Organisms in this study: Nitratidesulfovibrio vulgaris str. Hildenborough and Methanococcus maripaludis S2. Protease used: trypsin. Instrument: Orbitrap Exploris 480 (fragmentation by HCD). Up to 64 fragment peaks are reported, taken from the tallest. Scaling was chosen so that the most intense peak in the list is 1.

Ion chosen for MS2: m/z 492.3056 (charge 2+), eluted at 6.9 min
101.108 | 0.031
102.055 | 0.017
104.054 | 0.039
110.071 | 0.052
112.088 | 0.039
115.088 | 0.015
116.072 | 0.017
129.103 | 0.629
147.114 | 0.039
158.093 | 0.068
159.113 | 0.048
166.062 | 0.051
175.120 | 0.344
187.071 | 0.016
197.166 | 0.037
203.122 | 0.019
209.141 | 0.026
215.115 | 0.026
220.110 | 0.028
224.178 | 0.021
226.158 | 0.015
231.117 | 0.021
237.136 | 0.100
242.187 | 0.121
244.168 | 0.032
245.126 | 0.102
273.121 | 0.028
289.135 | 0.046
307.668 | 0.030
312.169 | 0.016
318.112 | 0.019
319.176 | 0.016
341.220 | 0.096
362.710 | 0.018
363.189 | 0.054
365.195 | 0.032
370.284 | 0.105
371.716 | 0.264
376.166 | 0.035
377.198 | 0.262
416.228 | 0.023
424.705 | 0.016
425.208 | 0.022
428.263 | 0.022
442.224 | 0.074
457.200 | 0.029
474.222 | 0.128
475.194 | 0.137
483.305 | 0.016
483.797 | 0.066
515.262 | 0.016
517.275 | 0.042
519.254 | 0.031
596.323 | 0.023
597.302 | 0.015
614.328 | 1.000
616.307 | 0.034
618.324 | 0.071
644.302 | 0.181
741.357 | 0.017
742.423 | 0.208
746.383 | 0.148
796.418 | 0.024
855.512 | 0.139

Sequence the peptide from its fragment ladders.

The precursor appears at m/z 492.3056 with charge 2+; its neutral mass is 982.597 Da.

y ions, from the C-terminus, starting at water plus a proton (19.018):
y1 175.120: +156.102 = R
y ion 416.228: +241.108 = a gap, left open
y ion 517.275: +101.047 = T
y ion 614.328: +97.053 = P
y ion 742.423: +128.095 = K
y ion 855.512: +113.089 = L/I
Delta (MH+ - last y): 128.09 = K

b series from the N-terminal end, starting value H+ (1.007):
b2 242.187: +241.180 = possibly K + L/I (order not shown)
b3 370.284: +128.097 = K

These steps get as far as KLKPT[241.108 Da]R, leaving the gaps open. Mass does not tell L from I, so L stands for either.

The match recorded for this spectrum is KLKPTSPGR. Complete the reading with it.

241.108: SPG, 241.106 by calculation
The peptide's calculated mass is 982.592 Da.

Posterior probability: 99%
Explained peaks: a1 = 101.11, imm R-NH3 = 112.09, y1-NH3 = 158.09, y1 = 175.12, y2-NH3 = 215.12, b2-H2O = 224.18, internal-KP = 226.16, b2 = 242.19, y6^2+ = 307.67, y3-NH3 = 312.17, y7-H2O^2+ = 362.71, b3 = 370.28, y7^2+ = 371.72, y4 = 416.23, y8^2+ = 428.26, precursor-H2O^2+ = 483.31, precursor-NH3^2+ = 483.80, y5 = 517.28, y6-H2O = 596.32, y6-NH3 = 597.30, y6 = 614.33, y7 = 742.42, y8 = 855.51